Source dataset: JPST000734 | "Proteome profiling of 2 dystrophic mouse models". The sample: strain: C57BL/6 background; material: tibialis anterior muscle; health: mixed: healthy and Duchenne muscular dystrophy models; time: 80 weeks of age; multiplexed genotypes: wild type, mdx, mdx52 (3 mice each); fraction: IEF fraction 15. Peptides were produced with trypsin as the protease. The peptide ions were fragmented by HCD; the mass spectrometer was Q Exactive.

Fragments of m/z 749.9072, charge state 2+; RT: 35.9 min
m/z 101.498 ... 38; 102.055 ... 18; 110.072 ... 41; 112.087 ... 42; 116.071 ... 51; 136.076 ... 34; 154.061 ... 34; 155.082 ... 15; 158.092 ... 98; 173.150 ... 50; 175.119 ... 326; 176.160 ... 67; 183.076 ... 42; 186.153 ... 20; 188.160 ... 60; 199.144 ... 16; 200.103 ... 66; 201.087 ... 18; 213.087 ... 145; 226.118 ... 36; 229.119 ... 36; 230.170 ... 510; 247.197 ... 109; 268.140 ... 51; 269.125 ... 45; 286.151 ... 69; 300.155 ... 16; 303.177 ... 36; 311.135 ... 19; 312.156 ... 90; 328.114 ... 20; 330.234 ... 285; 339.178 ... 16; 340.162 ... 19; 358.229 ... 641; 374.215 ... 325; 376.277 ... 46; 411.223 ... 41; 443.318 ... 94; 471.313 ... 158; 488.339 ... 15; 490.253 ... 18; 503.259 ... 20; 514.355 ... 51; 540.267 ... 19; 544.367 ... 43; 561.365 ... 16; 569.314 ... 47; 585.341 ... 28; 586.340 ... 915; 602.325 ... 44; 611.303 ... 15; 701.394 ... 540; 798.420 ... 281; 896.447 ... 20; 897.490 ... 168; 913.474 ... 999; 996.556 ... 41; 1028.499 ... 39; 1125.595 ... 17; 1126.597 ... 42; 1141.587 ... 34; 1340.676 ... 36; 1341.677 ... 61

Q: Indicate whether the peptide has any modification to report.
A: Yes. The peptide carries the following: a TMT 6/10/11-plex tag on the N-terminus.

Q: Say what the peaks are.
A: {"175.12": "y1 +R", "303.18": "y2 +Q", "374.22": "y3 +A", "503.26": "y4 +E", "602.33": "y5 +V", "701.39": "y6 +V", "913.47": "y8 +PD", "1028.50": "y9 +D", "1141.59": "y10 +I", "358.23": "b1 +[+229.1629]-Q", "471.31": "b2 +I", "586.34": "b3 +D", "798.42": "b5 +PD", "897.49": "b6 +V", "996.56": "b7 +V", "1125.60": "b8 +E", "158.09": "y1-NH3", "286.15": "y2-NH3", "896.45": "y8-NH3", "569.31": "b3-NH3", "330.23": "a1", "443.32": "a2", "183.08": "EA-H2O internal", "199.14": "VV internal", "200.10": "AQ internal", "201.09": "EA internal", "213.09": "DP internal", "229.12": "ID internal", "300.16": "VEA internal", "312.16": "PDV internal", "328.11": "DPD internal", "411.22": "PDVV internal", "540.27": "PDVVE internal", "611.30": "PDVVEA internal", "102.06": "imm(E)", "112.09": "imm(R-NH3)", "230.17": "whole tag"}

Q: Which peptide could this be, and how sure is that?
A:
1) [+229.1629]-QIDPDVVEAQR [99%]

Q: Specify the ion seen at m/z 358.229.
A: m/z 358.229: b1, the first residue (Q), charge 1+.

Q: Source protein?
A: Deubiquitinating protein VCPIP1 (Vcpip1, Q8CDG3), residues 1095 to 1105.

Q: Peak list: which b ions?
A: b1, b2, b3, b5, b6, b7 and b8.